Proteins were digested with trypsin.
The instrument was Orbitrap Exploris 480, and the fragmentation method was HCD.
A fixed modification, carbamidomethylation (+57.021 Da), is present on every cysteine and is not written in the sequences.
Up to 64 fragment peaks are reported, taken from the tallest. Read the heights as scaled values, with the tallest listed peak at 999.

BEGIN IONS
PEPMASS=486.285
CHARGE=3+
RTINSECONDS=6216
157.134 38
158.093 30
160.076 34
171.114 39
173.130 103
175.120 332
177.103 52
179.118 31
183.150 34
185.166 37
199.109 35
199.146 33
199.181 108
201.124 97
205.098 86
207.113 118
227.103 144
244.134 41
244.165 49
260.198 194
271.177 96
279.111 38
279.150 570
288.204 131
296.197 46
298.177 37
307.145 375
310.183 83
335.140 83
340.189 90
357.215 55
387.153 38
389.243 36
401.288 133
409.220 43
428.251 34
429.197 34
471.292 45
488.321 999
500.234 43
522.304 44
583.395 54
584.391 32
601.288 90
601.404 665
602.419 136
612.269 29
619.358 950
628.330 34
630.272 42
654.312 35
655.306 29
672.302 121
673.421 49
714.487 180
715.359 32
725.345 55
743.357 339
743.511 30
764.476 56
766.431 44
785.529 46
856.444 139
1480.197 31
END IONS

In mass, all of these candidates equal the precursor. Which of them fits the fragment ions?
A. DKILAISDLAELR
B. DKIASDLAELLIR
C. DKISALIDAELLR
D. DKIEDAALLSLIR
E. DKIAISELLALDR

(D)
Matched b and y ions by option: 3 for A, 5 for B, 4 for C, 11 for D and 3 for E.

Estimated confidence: 0.99
Peak labels: 158.093 [y1-NH3]; 173.130 [internal-LS-CO]; 175.120 [y1]; 201.124 [internal-LS]; 227.103 [b2-NH3]; 271.177 [y2-NH3]; 288.204 [y2]; 340.189 [b3-NH3]; 357.215 [b3]; 387.153 [internal-EDAA]; 401.288 [y3]; 429.197 [internal-IEDA]; 471.292 [y4-NH3]; 488.321 [y4]; 583.395 [y5-H2O]; 601.288 [b5]; 601.404 [y5]; 654.312 [b6-H2O]; 714.487 [y6]; 715.359 [a7]; 725.345 [b7-H2O]; 743.357 [b7]; 785.529 [y7]; 856.444 [b8]